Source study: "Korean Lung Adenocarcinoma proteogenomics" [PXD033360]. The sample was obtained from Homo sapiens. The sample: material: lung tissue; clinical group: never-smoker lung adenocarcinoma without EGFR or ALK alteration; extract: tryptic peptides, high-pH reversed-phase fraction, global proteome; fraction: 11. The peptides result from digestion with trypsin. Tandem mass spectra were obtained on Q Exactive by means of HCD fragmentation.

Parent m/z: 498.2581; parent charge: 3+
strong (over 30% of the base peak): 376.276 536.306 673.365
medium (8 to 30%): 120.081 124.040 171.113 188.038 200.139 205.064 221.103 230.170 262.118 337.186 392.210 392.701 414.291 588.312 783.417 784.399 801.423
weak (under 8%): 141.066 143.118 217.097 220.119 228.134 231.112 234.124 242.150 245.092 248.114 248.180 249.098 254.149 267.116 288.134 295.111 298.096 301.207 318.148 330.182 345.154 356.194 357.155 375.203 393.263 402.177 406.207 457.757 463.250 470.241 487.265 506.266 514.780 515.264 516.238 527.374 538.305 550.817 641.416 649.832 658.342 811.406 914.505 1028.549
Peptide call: LGM[Oxidation]FNIQHC[Carbamidomethyl]K[TMT6plex] (confidence 99%)
Mass error: -0.3 ppm; Explained intensity: 75%; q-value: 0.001; Neutral mass: 1491.752 Da; Residues whose order the peaks leave open: L1-G2
Fragment matches:
376.28: y1 +K[TMT6plex]
536.31: y2 +C[Carbamidomethyl]
673.37: y3 +H
337.19: y3^2+
801.42: y4 +Q
914.51: y5 +I
457.76: y5^2+
1028.55: y6 +N
514.78: y6^2+
588.31: y7^2+ +F
171.11: b2 +LG
318.15: b3 +M[Oxidation]
783.42: y4-18
784.40: y4-17
392.70: y4-17^2+
506.27: y6-17^2+
254.15: b3-64
515.26: b5-64
143.12: a2
200.14: int NI-28
205.06: int GM[Oxidation]
228.13: int NI
234.12: int FN-28
242.15: int IQ
262.12: int FN
267.12: int M[Oxidation]F-28
295.11: int M[Oxidation]F
298.10: int HC[Carbamidomethyl]
356.19: int NIQ
375.20: int FNI
120.08: imm. F
230.17: tag ion